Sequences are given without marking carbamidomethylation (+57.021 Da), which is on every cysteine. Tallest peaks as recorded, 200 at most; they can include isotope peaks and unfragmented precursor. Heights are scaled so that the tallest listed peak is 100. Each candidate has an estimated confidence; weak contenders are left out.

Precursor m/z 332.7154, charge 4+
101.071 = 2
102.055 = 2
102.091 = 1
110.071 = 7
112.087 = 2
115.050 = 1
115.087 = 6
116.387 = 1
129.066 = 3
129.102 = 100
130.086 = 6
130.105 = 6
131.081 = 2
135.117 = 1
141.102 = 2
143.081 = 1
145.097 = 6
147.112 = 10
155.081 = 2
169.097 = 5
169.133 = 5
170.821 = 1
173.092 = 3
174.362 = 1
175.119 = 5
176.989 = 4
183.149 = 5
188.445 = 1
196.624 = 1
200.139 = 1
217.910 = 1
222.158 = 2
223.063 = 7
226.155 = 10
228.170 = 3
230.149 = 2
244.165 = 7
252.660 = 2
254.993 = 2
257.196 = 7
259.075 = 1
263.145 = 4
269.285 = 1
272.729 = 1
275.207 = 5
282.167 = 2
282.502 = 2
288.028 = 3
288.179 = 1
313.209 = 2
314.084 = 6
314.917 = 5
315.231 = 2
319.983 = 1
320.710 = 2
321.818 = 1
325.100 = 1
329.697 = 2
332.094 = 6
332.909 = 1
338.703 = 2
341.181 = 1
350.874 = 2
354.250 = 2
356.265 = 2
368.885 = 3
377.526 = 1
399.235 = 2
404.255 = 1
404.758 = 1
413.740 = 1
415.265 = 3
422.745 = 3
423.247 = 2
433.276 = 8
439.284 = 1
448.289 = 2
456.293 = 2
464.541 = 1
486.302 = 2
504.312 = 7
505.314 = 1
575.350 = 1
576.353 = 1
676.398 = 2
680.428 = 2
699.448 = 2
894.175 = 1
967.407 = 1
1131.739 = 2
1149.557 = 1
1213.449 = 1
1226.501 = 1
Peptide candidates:
* KVKKPATAAGTKK 99%
PTMs: none; Calculated monoisotopic mass: 1326.8347 Da; Error: -1.7 ppm; Matched intensity: 54%; Bond coverage: 9 of 12; Protein's organism: Homo sapiens; Precursor neutral mass: 1326.832 Da; Residues whose order the peaks leave open: K1-V2, P5-A6, G10-T11
Peak labels: 147.11: y1 | 275.21: y2 | 433.28: y4 | 145.10: y4^3+ | 504.31: y5 | 252.66: y5^2+ | 575.35: y6 | 288.18: y6^2+ | 676.40: y7 | 338.70: y7^2+ | 422.75: y9^2+ | 282.17: y9^3+ | 228.17: b2 | 356.27: b3 | 448.29: b9^2+ | 129.10: y1-H2O | 130.09: y1-NH3 | 257.20: y2-H2O | 415.27: y4-H2O | 486.30: y5-H2O | 329.70: y7-H2O^2+ | 413.74: y9-H2O^2+ | 404.26: b8-NH3^2+ | 439.28: b9-H2O^2+ | 341.18: internal PATA | 354.25: internal KKP | 130.11: y1-H2O M+1 | 282.50: y9^3+ M+1 | 423.25: y9^2+ M+1 | 505.31: y5 M+1

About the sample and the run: Source organism: Homo sapiens. Protein cleavage by trypsin. Method used for fragmentation: HCD.